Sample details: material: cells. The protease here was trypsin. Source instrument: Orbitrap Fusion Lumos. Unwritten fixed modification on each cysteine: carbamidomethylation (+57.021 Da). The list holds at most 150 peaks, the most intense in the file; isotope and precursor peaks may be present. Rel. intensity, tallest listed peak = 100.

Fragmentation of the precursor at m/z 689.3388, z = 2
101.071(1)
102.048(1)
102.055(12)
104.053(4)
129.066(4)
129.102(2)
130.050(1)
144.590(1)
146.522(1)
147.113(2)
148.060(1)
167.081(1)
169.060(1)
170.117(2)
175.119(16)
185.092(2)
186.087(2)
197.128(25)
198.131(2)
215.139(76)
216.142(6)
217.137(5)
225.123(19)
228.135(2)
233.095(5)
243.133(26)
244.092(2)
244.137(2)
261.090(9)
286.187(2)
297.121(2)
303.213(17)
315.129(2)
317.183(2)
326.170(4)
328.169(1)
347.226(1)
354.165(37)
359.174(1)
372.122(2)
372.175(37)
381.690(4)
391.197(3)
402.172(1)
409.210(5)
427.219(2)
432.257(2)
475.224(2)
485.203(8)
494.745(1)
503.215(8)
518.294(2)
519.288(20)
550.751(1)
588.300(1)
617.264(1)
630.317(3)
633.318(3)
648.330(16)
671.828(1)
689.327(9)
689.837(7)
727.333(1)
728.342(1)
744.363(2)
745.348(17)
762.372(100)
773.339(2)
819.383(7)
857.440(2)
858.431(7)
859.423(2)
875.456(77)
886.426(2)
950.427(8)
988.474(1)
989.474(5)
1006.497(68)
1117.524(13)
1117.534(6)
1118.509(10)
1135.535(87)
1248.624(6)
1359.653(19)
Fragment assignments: 175.119 = y1 +R, 303.213 = y2 +K, 432.257 = y3 +E, 519.288 = y4 +S, 648.330 = y5 +E, 762.372 = y6 +N, 381.690 = y6++, 875.456 = y7 +I, 1006.497 = y8 +M, 1135.535 = y9 +E, 1248.624 = y10 +I, 243.133 = b2 +EI, 372.175 = b3 +E, 503.215 = b4 +M, 286.187 = y2-NH3, 630.317 = y5-H2O, 744.363 = y6-H2O, 745.348 = y6-NH3, 857.440 = y7-H2O, 858.431 = y7-NH3, 989.474 = y8-NH3, 494.745 = y8-H2O++, 1117.534 = y9-H2O, 1118.509 = y9-NH3, 225.123 = b2-H2O, 354.165 = b3-H2O, 485.203 = b4-H2O, 102.055 = a1, 215.139 = a2, 475.224 = a4, 228.135 = int. IN, 233.095 = int. EM-CO, 244.092 = int. NE, 261.090 = int. EM, 359.174 = int. MIN, 104.053 = imm. M, 216.142 = a2 iso1, 244.137 = b2 iso1
Top candidate: EIEMINESEKR [confident]
Modifications: none
Elemental formula: C56H96N16O22S
Monoisotopic mass: 1376.6606 Da
Error: +1.8 ppm
Bonds covered: 10 of 10
Observed mass: 1376.663 Da
Order taken from the database: none